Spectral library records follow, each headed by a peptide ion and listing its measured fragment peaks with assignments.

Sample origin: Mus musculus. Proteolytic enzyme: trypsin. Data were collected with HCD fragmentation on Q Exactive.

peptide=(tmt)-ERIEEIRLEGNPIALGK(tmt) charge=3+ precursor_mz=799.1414
1119.648/128;
1111.638/72;
1019.581/89;
998.620/78 y8;
886.484/142 b5;
878.563/29;
876.509/80;
870.454/36;
867.490/30;
827.558/174 y6;
820.495/75;
817.462/75;
793.468/152 parent-NH3+++;
785.437/81;
785.136/35;
779.465/40;
776.419/146 b11-NH3++;
770.462/62;
765.475/35;
762.427/28;
757.442/113 b4;
755.472/200 y12++;
741.422/72;
740.416/33 b4-NH3;
730.911/36;
720.409/95;
720.074/31;
699.405/41 b9++;
690.887/68 b9-NH3++;
685.402/40;
680.074/66;
666.402/89;
617.419/317 y4;
578.340/31 b7++;
569.823/34 b7-NH3++;
557.328/40;
556.331/40;
546.382/210 y3;
487.310/29;
473.293/73;
457.300/38;
433.298/307 y2;
376.276/530 y1;
343.255/40;
331.219/133 a1;
329.240/30;
315.260/32;
313.244/31;
303.224/33;
301.245/31;
291.135/29;
288.204/32;
248.181/34;
230.171/1000 tag ion;
188.160/78;
186.153/38;
183.150/92;
176.160/40;
175.119/135;
173.150/61;
136.076/136;
120.081/62;
112.087/32 Imm-R-NH3;
110.072/173
Assignment confidence: high, 99%

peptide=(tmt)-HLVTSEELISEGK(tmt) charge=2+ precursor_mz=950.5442
1936.651/38;
1677.315/43;
1535.837/39;
1514.776/40;
1421.772/43;
1362.505/34;
1321.704/56 y10;
1196.510/35;
1133.615/45;
1026.549/57;
1024.374/43;
955.261/43;
935.649/36;
896.510/46 b6;
884.344/31;
831.390/44;
762.461/46 y5;
702.771/38;
649.372/156 y4;
593.398/191;
579.382/189 b3;
551.388/55 a3;
485.726/30;
480.314/478 b2;
452.320/52 a2;
451.223/37;
433.298/205 y2;
376.277/58 y1;
367.230/814 b1;
363.306/38;
339.234/158 a1;
298.878/31;
289.162/173;
271.408/27;
251.151/48;
230.171/1000 tag ion;
220.498/27;
210.952/34;
186.153/51;
182.423/28;
176.160/189;
175.157/69;
175.119/47;
173.150/49;
141.813/29;
110.072/41 Imm-H;
104.400/27
Assignment confidence: high, 99%

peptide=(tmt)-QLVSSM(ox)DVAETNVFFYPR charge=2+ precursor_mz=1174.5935
2128.040/34;
1814.874/43;
1715.803/75;
1628.775/31;
1457.718/38 y12;
1343.683/122 y11 13C;
1342.681/105 y11;
1243.612/46 y10;
1143.096/187 parent-CH4SO++ 13C;
1142.595/70 parent-CH4SO++;
1112.608/31;
1043.531/57 y8;
1041.578/41 b8-CH4SO;
942.509/170 b7-CH4SO;
923.484/46;
785.479/46;
784.478/39;
778.413/38;
729.373/35 y5;
657.415/155 b4;
656.419/41;
639.403/30 b4-H2O;
631.416/39;
570.382/405 b3;
560.362/49;
543.336/52;
542.388/135 a3;
477.324/51;
473.327/68;
471.314/628 b2;
443.318/188 a2;
435.237/45 y3;
430.251/52;
418.209/43 y3-NH3;
416.215/42;
376.277/114;
358.229/1000 b1;
330.234/417 a1;
272.172/136 y2;
255.146/127 y2-NH3;
252.135/32;
248.181/57;
247.197/135;
242.151/29;
230.171/963 tag ion;
216.099/30 internal-TN;
212.139/31;
188.160/123;
186.154/56;
176.160/101;
175.156/76;
175.119/119 y1;
173.150/44;
169.098/45;
158.093/95 y1-NH3;
157.096/53;
156.093/36;
156.087/32;
140.082/36;
136.076/45 Imm-Y;
120.081/88 Imm-F;
115.087/44;
110.072/65;
100.098/40
Assignment confidence: high, 99%

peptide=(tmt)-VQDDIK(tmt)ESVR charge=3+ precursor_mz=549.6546
1337.711/49;
1332.699/63;
1320.695/45;
1316.683/51;
921.513/43;
817.462/52;
805.481/75;
803.476/85;
800.436/68 b5;
746.417/246;
745.916/240;
745.414/202;
744.914/61;
736.904/99;
736.403/80;
723.423/48;
709.897/86;
709.395/60;
687.887/86;
687.348/581 b4;
678.384/78 b8-H2O++;
673.389/112;
660.364/79 y9++ 13C;
659.863/53 y9++;
651.853/53;
651.355/48;
643.871/168 b7++;
630.376/95;
629.872/62;
615.367/44;
579.350/225 b6++;
572.324/350 b3;
565.352/56;
538.319/292 y7++;
490.262/62 y4;
487.308/44 internal-K(tmt)E;
480.806/428 y6++;
457.297/149 b2;
386.260/84;
376.276/50;
361.219/248 y3;
329.239/297 b1;
301.244/171 a1;
288.203/49;
274.187/58 y2;
257.161/51 y2-NH3;
248.181/48;
230.170/1000 tag ion;
188.160/93;
187.108/43 internal-SV;
186.153/66;
176.160/98;
175.156/42;
175.119/757 y1;
173.150/58;
159.113/68 internal-SV-CO;
158.092/175 y1-NH3;
157.109/60 y1-H2O;
136.076/43;
116.071/91;
115.087/48;
112.087/72 Imm-R-NH3;
110.072/52;
101.071/43 Imm-Q
Assignment confidence: high, 99%